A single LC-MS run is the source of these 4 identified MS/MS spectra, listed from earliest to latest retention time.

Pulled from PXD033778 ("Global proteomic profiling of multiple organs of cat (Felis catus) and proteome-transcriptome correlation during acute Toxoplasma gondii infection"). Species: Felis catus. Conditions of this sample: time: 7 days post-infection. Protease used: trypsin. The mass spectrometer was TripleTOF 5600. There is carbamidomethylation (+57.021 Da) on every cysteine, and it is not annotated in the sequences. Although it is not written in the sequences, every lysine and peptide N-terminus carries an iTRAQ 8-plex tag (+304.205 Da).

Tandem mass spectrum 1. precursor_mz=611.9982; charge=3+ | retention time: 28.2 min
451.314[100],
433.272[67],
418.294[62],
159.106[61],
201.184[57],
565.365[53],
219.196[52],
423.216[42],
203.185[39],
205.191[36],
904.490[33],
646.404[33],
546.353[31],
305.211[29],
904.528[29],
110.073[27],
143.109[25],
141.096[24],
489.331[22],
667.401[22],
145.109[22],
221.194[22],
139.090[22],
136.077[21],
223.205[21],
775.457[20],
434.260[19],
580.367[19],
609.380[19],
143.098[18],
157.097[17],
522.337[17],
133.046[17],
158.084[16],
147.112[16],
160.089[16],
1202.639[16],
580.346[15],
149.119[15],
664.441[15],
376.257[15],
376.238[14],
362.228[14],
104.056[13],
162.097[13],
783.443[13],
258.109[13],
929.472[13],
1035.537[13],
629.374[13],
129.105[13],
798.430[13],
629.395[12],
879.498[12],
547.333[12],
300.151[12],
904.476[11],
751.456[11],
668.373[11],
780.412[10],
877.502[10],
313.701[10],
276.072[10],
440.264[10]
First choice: LFVSGACDASAK (confident)
Fragment matches:
451.314[100] y1,
433.272[67] ?,
418.294[62] b1,
159.106[61] ?,
201.184[57] ?,
565.365[53] b2,
219.196[52] ?,
423.216[42] ?,
203.185[39] ?,
205.191[36] ?,
904.490[33] ?,
646.404[33] ?,
546.353[31] ?,
305.211[29] intact tag,
904.528[29] ?,
110.073[27] ?,
143.109[25] ?,
141.096[24] ?,
489.331[22] ?,
667.401[22] ?,
145.109[22] ?,
221.194[22] ?,
139.090[22] ?,
136.077[21] ?,
223.205[21] ?,
775.457[20] ?,
434.260[19] ?,
580.367[19] ?,
609.380[19] y3,
143.098[18] ?,
157.097[17] ?,
522.337[17] ?,
133.046[17] ?,
158.084[16] ?,
147.112[16] ?,
160.089[16] ?,
1202.639[16] ?,
580.346[15] ?,
149.119[15] ?,
664.441[15] b3,
376.257[15] ?,
376.238[14] ?,
362.228[14] ?,
104.056[13] ?,
162.097[13] ?,
783.443[13] ?,
258.109[13] ?,
929.472[13] ?,
1035.537[13] ?,
629.374[13] ?,
129.105[13] ?,
798.430[13] ?,
629.395[12] ?,
879.498[12] ?,
547.333[12] ?,
300.151[12] ?,
904.476[11] ?,
751.456[11] b4,
668.373[11] ?,
780.412[10] ?,
877.502[10] ?,
313.701[10] ?,
276.072[10] ?,
440.264[10] ?
Likely interfering peptide: QLTQEMMSEK [z=3] - b2 546.353, b4 775.457, y4 798.430, y5 929.472, b6 1035.537

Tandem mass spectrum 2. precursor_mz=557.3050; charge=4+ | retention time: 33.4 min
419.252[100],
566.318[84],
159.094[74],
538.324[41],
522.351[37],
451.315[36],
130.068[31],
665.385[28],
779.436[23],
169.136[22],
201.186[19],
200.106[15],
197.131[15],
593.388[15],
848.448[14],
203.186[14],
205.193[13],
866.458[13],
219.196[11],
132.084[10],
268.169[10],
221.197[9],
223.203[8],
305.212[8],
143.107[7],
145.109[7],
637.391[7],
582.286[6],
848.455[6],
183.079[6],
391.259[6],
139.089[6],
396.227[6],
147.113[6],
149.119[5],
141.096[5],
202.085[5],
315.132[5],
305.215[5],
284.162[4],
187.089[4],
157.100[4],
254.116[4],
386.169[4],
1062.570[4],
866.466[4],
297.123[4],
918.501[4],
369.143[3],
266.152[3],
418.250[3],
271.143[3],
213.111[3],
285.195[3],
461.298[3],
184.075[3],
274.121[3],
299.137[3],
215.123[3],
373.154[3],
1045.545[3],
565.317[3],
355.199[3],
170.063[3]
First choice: NFVNSPVAQADWAAK (confident)
Fragment matches:
419.252[100] b1,
566.318[84] b2,
159.094[74] ?,
538.324[41] a2,
522.351[37] y2,
451.315[36] y1,
130.068[31] ?,
665.385[28] b3,
779.436[23] b4,
169.136[22] ?,
201.186[19] ?,
200.106[15] ?,
197.131[15] ?,
593.388[15] y3,
848.448[14] ?,
203.186[14] ?,
205.193[13] ?,
866.458[13] ?,
219.196[11] ?,
132.084[10] ?,
268.169[10] ?,
221.197[9] ?,
223.203[8] ?,
305.212[8] intact tag,
143.107[7] ?,
145.109[7] ?,
637.391[7] a3,
582.286[6] int(PVAQAD),
848.455[6] b5-H2O,
183.079[6] ?,
391.259[6] a1,
139.089[6] ?,
396.227[6] ?,
147.113[6] ?,
149.119[5] ?,
141.096[5] ?,
202.085[5] ?,
315.132[5] ?,
305.215[5] ?,
284.162[4] ?,
187.089[4] ?,
157.100[4] ?,
254.116[4] ?,
386.169[4] ?,
1062.570[4] b7,
866.466[4] b5,
297.123[4] ?,
918.501[4] ?,
369.143[3] ?,
266.152[3] ?,
418.250[3] ?,
271.143[3] ?,
213.111[3] ?,
285.195[3] ?,
461.298[3] ?,
184.075[3] ?,
274.121[3] ?,
299.137[3] ?,
215.123[3] ?,
373.154[3] ?,
1045.545[3] b7-NH3,
565.317[3] ?,
355.199[3] ?,
170.063[3] ?

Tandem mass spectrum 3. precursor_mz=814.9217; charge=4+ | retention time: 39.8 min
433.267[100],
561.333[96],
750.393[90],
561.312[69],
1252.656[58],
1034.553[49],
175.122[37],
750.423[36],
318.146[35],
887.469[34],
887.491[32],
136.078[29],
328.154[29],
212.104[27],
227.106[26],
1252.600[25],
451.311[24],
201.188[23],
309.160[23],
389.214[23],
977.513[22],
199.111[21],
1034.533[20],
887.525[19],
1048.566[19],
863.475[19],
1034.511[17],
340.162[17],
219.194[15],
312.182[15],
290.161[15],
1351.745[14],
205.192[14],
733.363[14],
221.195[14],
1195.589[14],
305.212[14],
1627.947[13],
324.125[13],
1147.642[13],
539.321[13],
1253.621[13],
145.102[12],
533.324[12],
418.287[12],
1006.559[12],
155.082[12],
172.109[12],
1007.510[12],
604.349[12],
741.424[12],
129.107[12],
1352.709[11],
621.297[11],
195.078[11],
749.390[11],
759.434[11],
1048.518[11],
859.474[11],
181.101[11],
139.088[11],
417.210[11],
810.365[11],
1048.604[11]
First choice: QQPTQFINPETPGYVGFANLPNQVHR (confident)
Fragment matches:
433.267[100] b1,
561.333[96] b2,
750.393[90] y6,
561.312[69] ?,
1252.656[58] y11,
1034.553[49] b6,
175.122[37] y1,
750.423[36] ?,
318.146[35] int(PGY),
887.469[34] ?,
887.491[32] b5,
136.078[29] imm Y,
328.154[29] ?,
212.104[27] int(NP),
227.106[26] ?,
1252.600[25] ?,
451.311[24] ?,
201.188[23] ?,
309.160[23] ?,
389.214[23] ?,
977.513[22] y8,
199.111[21] ?,
1034.533[20] ?,
887.525[19] ?,
1048.566[19] y9,
863.475[19] y7,
1034.511[17] ?,
340.162[17] int(PNQ),
219.194[15] ?,
312.182[15] y2,
290.161[15] ?,
1351.745[14] y12,
205.192[14] ?,
733.363[14] y6-NH3,
221.195[14] ?,
1195.589[14] ?,
305.212[14] intact tag,
1627.947[13] ?,
324.125[13] ?,
1147.642[13] b7,
539.321[13] ?,
1253.621[13] ?,
145.102[12] ?,
533.324[12] a2,
418.287[12] ?,
1006.559[12] a6,
155.082[12] int(PG),
172.109[12] ?,
1007.510[12] ?,
604.349[12] ?,
741.424[12] b4-H2O,
129.107[12] ?,
1352.709[11] ?,
621.297[11] ?,
195.078[11] ?,
749.390[11] y13-NH3++,
759.434[11] b4,
1048.518[11] ?,
859.474[11] ?,
181.101[11] ?,
139.088[11] ?,
417.210[11] ?,
810.365[11] ?,
1048.604[11] ?

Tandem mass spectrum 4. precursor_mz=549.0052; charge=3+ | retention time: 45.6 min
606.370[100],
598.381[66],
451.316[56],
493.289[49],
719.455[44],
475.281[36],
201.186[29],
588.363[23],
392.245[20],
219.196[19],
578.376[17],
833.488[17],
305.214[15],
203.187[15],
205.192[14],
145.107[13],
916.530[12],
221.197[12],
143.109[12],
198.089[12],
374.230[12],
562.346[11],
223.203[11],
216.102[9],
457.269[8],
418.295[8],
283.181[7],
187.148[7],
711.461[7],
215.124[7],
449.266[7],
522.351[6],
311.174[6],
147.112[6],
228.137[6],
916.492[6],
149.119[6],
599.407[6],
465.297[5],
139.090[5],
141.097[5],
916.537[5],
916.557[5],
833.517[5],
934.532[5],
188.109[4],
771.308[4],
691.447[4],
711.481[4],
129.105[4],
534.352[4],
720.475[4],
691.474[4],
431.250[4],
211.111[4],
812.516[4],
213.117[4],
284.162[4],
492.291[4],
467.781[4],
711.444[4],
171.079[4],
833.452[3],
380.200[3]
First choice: STLINTLFK (confident)
Fragment matches:
606.370[100] b3,
598.381[66] y2,
451.316[56] y1,
493.289[49] b2,
719.455[44] b4,
475.281[36] b2-H2O,
201.186[29] ?,
588.363[23] b3-H2O,
392.245[20] b1,
219.196[19] ?,
578.376[17] a3,
833.488[17] ?,
305.214[15] ?,
203.187[15] ?,
205.192[14] ?,
145.107[13] ?,
916.530[12] ?,
221.197[12] ?,
143.109[12] ?,
198.089[12] ?,
374.230[12] ?,
562.346[11] ?,
223.203[11] ?,
216.102[9] ?,
457.269[8] ?,
418.295[8] ?,
283.181[7] ?,
187.148[7] ?,
711.461[7] y3,
215.124[7] ?,
449.266[7] ?,
522.351[6] ?,
311.174[6] ?,
147.112[6] ?,
228.137[6] ?,
916.492[6] ?,
149.119[6] ?,
599.407[6] ?,
465.297[5] a2,
139.090[5] ?,
141.097[5] ?,
916.537[5] b6-H2O,
916.557[5] ?,
833.517[5] b5,
934.532[5] b6,
188.109[4] ?,
771.308[4] ?,
691.447[4] ?,
711.481[4] ?,
129.105[4] ?,
534.352[4] ?,
720.475[4] ?,
691.474[4] ?,
431.250[4] ?,
211.111[4] ?,
812.516[4] y4,
213.117[4] ?,
284.162[4] ?,
492.291[4] ?,
467.781[4] ?,
711.444[4] ?,
171.079[4] ?,
833.452[3] ?,
380.200[3] ?